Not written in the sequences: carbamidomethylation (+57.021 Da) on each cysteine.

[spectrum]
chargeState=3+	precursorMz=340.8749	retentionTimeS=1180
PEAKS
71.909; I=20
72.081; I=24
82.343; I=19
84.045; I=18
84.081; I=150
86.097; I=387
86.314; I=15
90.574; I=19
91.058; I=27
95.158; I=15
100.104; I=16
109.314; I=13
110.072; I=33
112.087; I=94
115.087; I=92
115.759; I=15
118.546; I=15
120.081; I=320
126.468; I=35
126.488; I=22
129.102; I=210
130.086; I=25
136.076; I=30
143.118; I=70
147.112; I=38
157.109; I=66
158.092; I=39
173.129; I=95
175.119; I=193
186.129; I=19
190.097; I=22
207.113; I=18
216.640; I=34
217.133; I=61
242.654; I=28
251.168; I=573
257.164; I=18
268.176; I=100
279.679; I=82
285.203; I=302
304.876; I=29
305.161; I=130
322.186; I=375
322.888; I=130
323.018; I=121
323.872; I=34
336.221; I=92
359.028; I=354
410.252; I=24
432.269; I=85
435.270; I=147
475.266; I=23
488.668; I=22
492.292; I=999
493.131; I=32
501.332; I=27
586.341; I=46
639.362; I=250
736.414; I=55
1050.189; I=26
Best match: RKPFGLFR, firm, 99%
Modified residues: none
Precursor error: +0.0 ppm
Backbone bonds with an ion: 6 of 7
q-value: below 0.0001
Species: Sordaria macrospora
Order not fixed by the main ion series: R1-K2
Fragment annotation: 175.119: y1 +R; 322.186: y2 +F; 435.270: y3 +L; 492.292: y4 +G; 639.362: y5 +F; 736.414: y6 +P; 285.203: b2 +RK; 586.341: b5 +PFG; 157.109: y1-H2O; 158.092: y1-NH3; 305.161: y2-NH3; 475.266: y4-NH3; 268.176: b2-NH3; 84.081: imm. K-NH3; 86.097: imm. L/I; 112.087: imm. R-NH3; 120.081: imm. F

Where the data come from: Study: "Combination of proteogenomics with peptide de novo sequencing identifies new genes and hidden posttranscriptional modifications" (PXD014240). Organism: Sordaria macrospora. Conditions of this sample: strain: R19027 (wild type); genotype: wild type; genome: PRJNA391581; material: mycelium; time: 7 days; medium: BMM liquid medium; method: trypsin digestion, pH 8. The protease used was trypsin.